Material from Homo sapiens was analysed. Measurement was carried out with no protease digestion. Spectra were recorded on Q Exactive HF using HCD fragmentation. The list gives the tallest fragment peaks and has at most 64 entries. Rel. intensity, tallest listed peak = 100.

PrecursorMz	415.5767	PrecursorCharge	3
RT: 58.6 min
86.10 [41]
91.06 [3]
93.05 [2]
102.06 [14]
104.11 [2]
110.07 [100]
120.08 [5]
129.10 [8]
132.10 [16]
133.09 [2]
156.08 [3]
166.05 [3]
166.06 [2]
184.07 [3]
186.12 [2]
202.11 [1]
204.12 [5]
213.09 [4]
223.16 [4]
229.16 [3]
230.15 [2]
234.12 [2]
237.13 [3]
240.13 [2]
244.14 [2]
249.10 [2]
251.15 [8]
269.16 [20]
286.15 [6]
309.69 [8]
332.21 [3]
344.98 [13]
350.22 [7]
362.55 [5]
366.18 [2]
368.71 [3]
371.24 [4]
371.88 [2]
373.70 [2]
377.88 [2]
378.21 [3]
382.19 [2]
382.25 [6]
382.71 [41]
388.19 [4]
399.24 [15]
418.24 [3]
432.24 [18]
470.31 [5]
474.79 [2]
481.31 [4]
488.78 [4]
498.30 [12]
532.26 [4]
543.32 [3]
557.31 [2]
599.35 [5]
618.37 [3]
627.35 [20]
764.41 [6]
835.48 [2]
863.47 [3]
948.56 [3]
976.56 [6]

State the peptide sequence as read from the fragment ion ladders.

The precursor appears at m/z 415.5767 with charge 3+; its neutral mass is 1243.708 Da.

y ladder as read from the C-terminus, with water plus a proton (19.018) as the base:
y1 132.10: +113.08 = L/I
y2 269.16: +137.06 = H
y3 382.25: +113.09 = L/I
y4 481.31: +99.06 = V
y5 618.37: +137.06 = H
Remaining mass between the last y ion and MH+: 626.35 = a gap that this step does not resolve

b ions read from the N-terminal end; the starting point is a proton (1.007):
b2 286.15: +285.14 = a gap, perhaps E + R, or V + W
b3 399.24: +113.09 = L/I
b4 498.30: +99.06 = V
b5 627.35: +129.05 = E
b6 764.41: +137.06 = H
b7 863.47: +99.06 = V
b8 976.56: +113.09 = L/I
The last b ion falls 250.14 short of MH+ minus water, which corresponds to a gap, perhaps H + L/I

Reading, N- to C-terminus: {285.14}LVEHVLHL (unresolved stretches are given as masses). Leu and Ile weigh the same, so both are written L.

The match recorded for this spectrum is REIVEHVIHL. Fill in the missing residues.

- RE: calculated 285.144, observed 285.14
Total: 1243.704 Da calculated, 1243.708 Da from the precursor.

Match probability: 99%
Ions assigned: immonium H at 110.07 | b6^2 at 382.71 | immonium L/I at 86.10 | b5 at 627.35 | y2 at 269.16 | b7^2 at 432.24 | y1 at 132.10 | b3 at 399.24 | immonium E at 102.06 | b4 at 498.30 | y2-18 at 251.15 | y5^2 at 309.69 | int. HVI at 350.22 | b6 at 764.41 | y3 at 382.25 | b2 at 286.15 | b8 at 976.56 | a4 at 470.31 | a5 at 599.35 | y4 at 481.31 | a3 at 371.24 | b8^2 at 488.78 | b7 at 863.47 | int. HV at 237.13 | y5 at 618.37 | a8 at 948.56 | int. VEH at 366.18 | a7 at 835.48 | b9^2 at 557.31 | b6-18^2 at 373.70